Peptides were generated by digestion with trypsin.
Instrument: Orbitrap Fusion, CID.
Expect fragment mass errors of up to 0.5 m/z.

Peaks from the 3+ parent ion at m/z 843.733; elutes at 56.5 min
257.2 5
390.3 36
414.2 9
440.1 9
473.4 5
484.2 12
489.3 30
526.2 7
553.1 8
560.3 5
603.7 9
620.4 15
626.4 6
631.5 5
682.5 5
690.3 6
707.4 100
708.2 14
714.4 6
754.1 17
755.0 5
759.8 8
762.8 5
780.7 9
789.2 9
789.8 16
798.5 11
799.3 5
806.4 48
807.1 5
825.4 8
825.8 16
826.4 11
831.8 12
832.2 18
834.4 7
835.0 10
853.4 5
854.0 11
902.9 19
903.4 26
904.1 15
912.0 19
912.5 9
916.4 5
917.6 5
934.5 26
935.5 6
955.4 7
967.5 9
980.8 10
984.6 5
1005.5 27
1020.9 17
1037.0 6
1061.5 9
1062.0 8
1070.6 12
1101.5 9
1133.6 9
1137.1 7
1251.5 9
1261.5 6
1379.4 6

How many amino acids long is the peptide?
22 amino acid residues.

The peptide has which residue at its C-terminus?
Arginine, R.

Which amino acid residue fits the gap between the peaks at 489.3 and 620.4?
The spacing comes out at 131.1. That corresponds to methionine (M), residue mass 131.0.

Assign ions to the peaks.
390.3 y3 +SQR; 489.3 y4 +V; 620.4 y5 +M; 707.4 y6 +S; 806.4 y7 +V; 934.5 y8 +Q; 1005.5 y9 +A; 1133.6 y10 +Q; 1261.5 y11 +Q; 631.5 y11++; 980.8 y17++; 1037.0 y18++ +L; 1101.5 y19++ +E; 1137.1 y20++ +A; 257.2 b2 +QQ; 762.8 b13++; 798.5 b14++ +A; 912.0 b16++ +QV; 955.4 b17++ +S; 1020.9 b18++ +M; 1070.6 b19++ +V; 440.1 b4-NH3; 1251.5 b11-NH3; 754.1 b13-H2O++; 853.4 b15-H2O++; 902.9 b16-H2O++; 1061.5 b19-H2O++; 789.8 b14-NH3++ or b14-H2O++; 708.2 y6 isotope; 935.5 y8 isotope

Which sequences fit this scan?
QQAELETTHTEQQAQVSMVSQR, 0.99

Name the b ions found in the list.
b2, b13, b14, b16, b17, b18 and b19.

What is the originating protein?
Band 7 domain-containing protein (AB1Y20_005314, A0AB34J5H4), residues 317 to 338.

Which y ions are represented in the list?
y3, y4, y5, y6, y7, y8, y9, y10, y11, y17, y18, y19 and y20.